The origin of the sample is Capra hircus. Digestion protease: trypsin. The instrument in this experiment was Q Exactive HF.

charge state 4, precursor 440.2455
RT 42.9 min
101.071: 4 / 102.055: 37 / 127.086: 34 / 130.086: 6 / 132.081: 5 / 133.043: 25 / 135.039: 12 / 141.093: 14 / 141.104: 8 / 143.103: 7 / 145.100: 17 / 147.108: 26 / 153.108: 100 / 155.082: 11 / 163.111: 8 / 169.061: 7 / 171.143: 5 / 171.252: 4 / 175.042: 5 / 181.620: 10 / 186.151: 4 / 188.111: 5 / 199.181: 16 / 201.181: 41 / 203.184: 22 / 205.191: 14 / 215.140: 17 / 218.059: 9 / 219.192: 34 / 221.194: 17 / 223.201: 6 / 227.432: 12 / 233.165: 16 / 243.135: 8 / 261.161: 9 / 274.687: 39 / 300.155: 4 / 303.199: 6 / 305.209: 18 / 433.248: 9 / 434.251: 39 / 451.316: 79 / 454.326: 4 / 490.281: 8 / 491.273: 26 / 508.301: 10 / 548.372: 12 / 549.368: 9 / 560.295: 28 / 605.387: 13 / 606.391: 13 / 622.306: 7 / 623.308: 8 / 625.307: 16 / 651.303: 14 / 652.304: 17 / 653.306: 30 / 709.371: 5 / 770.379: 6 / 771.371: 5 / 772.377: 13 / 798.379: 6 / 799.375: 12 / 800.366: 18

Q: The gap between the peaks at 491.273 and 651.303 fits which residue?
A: Subtraction gives 160.030, which matches the residue mass of cysteine (C) with carbamidomethylation (160.031).

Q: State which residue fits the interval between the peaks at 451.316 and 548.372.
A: A difference of 97.056 is observed; it matches proline (P), residue mass 97.053.

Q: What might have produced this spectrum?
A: (itraq8)-EGC(cam)FLLEGPK(itraq8) (0.99)

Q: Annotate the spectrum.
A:
y1 +K(itraq8): 451.316
y2 +P: 548.372
y2 2+: 274.687
y3 +G: 605.387
y3 2+: 303.199
b1 +(itraq8)-E: 434.251
b2 +G: 491.273
b3 +C(cam): 651.303
b4 +F: 798.379
a3: 623.308
a4: 770.379
LEG internal: 300.155
imm. E: 102.055
imm. C(cam): 133.043
whole tag: 305.209

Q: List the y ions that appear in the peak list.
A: y1, y2 and y3.

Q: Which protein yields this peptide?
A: Albumin (B3VHM9), residues 564 to 573; number of other genes with the same peptide: 1.